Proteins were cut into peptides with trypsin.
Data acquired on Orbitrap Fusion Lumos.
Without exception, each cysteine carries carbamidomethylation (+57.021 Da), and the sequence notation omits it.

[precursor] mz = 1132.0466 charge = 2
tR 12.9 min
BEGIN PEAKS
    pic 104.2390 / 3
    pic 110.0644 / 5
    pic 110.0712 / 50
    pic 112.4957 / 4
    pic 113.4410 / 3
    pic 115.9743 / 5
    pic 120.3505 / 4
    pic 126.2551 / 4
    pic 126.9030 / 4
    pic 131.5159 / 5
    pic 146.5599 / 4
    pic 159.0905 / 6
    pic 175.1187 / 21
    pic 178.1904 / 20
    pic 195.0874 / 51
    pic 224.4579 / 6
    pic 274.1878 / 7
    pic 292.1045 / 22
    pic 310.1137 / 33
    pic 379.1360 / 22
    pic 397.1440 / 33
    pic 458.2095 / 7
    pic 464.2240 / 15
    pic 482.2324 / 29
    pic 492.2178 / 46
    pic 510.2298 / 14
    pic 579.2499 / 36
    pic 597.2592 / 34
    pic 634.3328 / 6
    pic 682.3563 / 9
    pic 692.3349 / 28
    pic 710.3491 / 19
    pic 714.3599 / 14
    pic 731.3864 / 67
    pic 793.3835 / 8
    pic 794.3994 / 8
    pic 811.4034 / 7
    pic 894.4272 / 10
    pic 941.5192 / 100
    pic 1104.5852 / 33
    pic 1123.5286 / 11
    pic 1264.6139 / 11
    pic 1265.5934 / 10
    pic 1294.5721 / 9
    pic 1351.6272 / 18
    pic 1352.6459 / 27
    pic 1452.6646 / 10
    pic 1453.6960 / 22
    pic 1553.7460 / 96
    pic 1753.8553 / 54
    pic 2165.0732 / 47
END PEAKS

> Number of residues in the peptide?
Number of residues: 20.

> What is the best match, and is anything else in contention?
HGDSISITTSCYPLPSICVR
Match confidence: near certain

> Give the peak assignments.
110.0712: imm. H, 175.1187: y1, 195.0874: b2, 274.1878: y2, 292.1045: b3-18, 310.1137: b3, 379.1360: b4-18, 397.1440: b4, 458.2095: internal PSIC, 482.2324: a5, 492.2178: b5-18, 510.2298: b5, 579.2499: b6-18, 597.2592: b6, 634.3328: y5, 692.3349: b7-18, 710.3491: b7, 714.3599: y6-17, 731.3864: y6, 793.3835: b8-18, 894.4272: b9-18, 941.5192: y8, 1104.5852: y9, 1123.5286: parent-17^2, 1264.6139: y10, 1553.7460: y13, 1753.8553: y15